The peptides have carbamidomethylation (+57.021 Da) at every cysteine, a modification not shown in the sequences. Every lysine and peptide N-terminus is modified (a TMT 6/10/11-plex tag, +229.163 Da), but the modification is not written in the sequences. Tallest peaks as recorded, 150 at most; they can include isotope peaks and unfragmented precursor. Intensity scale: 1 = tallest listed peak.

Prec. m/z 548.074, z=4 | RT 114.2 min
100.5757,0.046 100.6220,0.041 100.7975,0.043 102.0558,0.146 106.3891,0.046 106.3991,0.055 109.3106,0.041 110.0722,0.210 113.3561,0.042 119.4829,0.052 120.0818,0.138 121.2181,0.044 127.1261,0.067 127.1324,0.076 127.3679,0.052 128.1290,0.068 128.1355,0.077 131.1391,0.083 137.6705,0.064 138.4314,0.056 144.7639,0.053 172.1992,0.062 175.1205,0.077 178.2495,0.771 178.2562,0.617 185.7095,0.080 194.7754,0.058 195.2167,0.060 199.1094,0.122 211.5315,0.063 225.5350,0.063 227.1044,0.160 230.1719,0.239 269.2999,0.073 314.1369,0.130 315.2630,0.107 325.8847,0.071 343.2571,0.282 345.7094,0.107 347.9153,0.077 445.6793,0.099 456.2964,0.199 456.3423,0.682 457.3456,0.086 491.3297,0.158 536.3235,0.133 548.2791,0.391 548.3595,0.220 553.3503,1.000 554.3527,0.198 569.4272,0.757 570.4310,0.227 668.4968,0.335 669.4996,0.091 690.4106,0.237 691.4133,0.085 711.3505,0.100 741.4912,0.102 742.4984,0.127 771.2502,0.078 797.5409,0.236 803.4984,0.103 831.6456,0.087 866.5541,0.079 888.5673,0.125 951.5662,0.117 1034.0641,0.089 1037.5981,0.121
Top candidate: ILLVEEPESFLHPPAIR
Chance of being right: 0.99
Elemental formula: C100[13C]4H166N23[15N]O27 | Matched intensity: 61% | Bonds covered: 11 of 16 | Organism: Desulfitobacterium hafniense
Peaks accounted for: 102.0558 imm. E, 110.0722 imm. H, 120.0818 imm. F, 127.1261 tag reporter, 127.1324 tag reporter, 128.1290 tag reporter, 128.1355 tag reporter, 131.1391 tag reporter, 175.1205 y1, 199.1094 int. EP-28, 227.1044 int. EP, 230.1719 intact tag, 314.1369 int. PES, 315.2630 a1, 343.2571 b1, 345.7094 y6^2, 456.2964 y4, 456.3423 b2, 457.3456 b2 isotope, 536.3235 y5-17, 553.3503 y5, 554.3527 y5 isotope, 569.4272 b3, 570.4310 b3 isotope, 668.4968 b4, 669.4996 b4 isotope, 690.4106 y6, 691.4133 y6 isotope, 711.3505 int. PESFLH, 797.5409 b5, 803.4984 y7, 1037.5981 y9

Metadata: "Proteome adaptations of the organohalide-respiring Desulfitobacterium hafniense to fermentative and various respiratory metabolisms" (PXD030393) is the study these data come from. The sample analysed here came from Desulfitobacterium hafniense DCB-2. Conditions of this sample: strain: DCB-2; material: cells; extract: OFF-Gel peptide fraction; fraction: 03. Protease: trypsin. Fragment spectra were generated by HCD and measured on Orbitrap Fusion Lumos.